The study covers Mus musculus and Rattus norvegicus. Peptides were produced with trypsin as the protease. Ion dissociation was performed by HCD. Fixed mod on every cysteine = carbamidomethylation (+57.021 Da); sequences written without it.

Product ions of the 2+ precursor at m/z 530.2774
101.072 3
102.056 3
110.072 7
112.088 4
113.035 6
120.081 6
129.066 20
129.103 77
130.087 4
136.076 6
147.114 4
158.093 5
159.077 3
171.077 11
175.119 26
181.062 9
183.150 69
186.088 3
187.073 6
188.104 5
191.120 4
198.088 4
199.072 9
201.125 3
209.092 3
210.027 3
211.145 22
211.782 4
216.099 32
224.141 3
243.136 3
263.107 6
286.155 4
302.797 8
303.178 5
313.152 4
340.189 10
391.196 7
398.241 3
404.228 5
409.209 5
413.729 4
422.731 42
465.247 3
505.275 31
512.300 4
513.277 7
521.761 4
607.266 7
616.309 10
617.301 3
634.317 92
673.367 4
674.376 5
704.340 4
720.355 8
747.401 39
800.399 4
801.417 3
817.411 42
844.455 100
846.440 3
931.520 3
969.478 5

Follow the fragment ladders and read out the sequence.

The precursor sits at m/z 530.2774 with charge 2+, so the neutral mass is 1058.540 Da.

Reading the y ions from the C-terminus, with water plus a proton (19.018) as the start:
y1 175.119: +156.101 = R
y ion 303.178: +128.059 = perhaps Q, or A + G (order unknown)
y ion 404.228: +101.050 = T
y ion 505.275: +101.047 = T
y ion 634.317: +129.042 = E
y ion 747.401: +113.084 = L/I
y ion 844.455: +97.054 = P
Difference between MH+ and the last y ion: 215.09 = perhaps N + T, or Q + S (order unknown)

b series, read from the N-terminus, beginning at a proton (1.007):
b2 216.099: +215.092 = perhaps N + T, or Q + S (order unknown)
b3 313.152: +97.053 = P

These singly charged ions give only part of the sequence: <215.092>PLETT<128.059>R. L = Leu or Ile.

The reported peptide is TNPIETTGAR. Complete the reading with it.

The gap of 215.092 is TN, calculated 215.091.
The gap of 128.059 is GA, calculated 128.059.
Its calculated mass is 1058.536 Da, and the precursor gives 1058.540.

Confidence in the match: 99%
Annotation:
844.455 y8
634.317 y6
183.150 int PI-CO
422.731 y8++
747.401 y7
216.099 b2
505.275 y5
175.119 y1
211.145 int PI
129.066 int GA
616.309 y6-H2O
340.189 int PIE
199.072 b2-NH3
409.209 b4-NH3
404.228 y4
303.178 y3
188.104 a2
158.093 y1-NH3
413.729 y8-H2O++
198.088 b2-H2O
313.152 b3
286.155 y3-NH3
521.761 p-NH3++
112.088 imm(R-NH3)
101.072 int GA-CO
102.056 imm(E)
159.077 int TG
243.136 int IE